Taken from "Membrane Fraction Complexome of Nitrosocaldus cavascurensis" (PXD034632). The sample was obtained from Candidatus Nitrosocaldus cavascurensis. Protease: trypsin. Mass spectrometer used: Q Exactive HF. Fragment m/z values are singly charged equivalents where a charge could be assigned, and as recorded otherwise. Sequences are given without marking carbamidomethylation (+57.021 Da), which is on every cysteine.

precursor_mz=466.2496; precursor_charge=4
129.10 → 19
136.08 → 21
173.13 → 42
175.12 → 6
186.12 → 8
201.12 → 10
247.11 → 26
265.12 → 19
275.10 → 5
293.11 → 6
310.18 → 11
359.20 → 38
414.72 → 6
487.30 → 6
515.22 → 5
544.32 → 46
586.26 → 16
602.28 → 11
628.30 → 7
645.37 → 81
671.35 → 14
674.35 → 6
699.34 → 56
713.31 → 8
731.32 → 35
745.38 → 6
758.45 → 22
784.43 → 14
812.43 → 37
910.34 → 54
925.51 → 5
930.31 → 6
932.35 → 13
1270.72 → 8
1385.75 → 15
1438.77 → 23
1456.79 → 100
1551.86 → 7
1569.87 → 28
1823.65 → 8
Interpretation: EYIADRDGALLTGKPSR
Confidence in the match: 99%
Modifications: none; Intensity explained: 51%; Backbone bonds with an ion: 10 of 16; Organism: Candidatus Nitrosocaldus; Order not fixed by the main ion series: E1-Y2, R6-L10, P15-S16
Annotated peaks: 136.08 [Imm-Y]; 175.12 [y1]; 186.12 [int GK]; 265.12 [a2]; 275.10 [b2-H2O]; 293.11 [b2]; 359.20 [y3]; 487.30 [y4]; 544.32 [y5]; 645.37 [y6]; 758.45 [y7]; 1270.72 [y12]; 1385.75 [y13]; 1438.77 [y14-H2O]; 1456.79 [y14]; 1551.86 [y15-H2O]; 1569.87 [y15]